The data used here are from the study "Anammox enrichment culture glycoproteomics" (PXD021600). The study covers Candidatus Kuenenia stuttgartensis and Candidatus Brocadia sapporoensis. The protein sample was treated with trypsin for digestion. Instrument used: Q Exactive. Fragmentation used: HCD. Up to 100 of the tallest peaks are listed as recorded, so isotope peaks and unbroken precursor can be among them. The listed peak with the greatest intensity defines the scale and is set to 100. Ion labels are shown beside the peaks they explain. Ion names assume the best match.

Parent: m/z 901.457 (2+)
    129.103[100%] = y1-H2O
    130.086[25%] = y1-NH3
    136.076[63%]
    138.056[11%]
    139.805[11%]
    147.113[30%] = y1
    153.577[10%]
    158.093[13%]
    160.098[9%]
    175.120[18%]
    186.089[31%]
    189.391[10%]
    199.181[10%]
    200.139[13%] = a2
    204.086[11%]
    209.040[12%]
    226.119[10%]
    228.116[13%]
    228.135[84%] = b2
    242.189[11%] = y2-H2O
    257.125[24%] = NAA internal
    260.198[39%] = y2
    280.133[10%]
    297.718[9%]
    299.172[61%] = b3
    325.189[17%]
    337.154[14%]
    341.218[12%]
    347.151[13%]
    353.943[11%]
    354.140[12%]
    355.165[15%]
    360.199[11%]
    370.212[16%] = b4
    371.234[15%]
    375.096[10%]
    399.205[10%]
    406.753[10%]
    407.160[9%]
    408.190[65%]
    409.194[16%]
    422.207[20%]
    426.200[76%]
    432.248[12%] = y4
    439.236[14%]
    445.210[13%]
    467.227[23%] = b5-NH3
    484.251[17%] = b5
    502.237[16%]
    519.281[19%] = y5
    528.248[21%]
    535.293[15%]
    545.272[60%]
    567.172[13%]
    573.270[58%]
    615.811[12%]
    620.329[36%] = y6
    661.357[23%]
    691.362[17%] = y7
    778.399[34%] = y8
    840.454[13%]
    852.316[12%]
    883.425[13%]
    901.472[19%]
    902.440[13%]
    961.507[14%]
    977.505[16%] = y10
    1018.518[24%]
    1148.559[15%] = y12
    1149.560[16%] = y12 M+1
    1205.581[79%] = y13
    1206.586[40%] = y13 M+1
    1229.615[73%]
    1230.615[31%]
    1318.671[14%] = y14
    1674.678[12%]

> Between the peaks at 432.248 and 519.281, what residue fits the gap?
Gap of 87.033 observed, consistent with residue mass 87.032 for serine (S).

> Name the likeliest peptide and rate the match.
LNAANIGGNAQSATSGDLK
Conf.: 99%
Next best: none in contention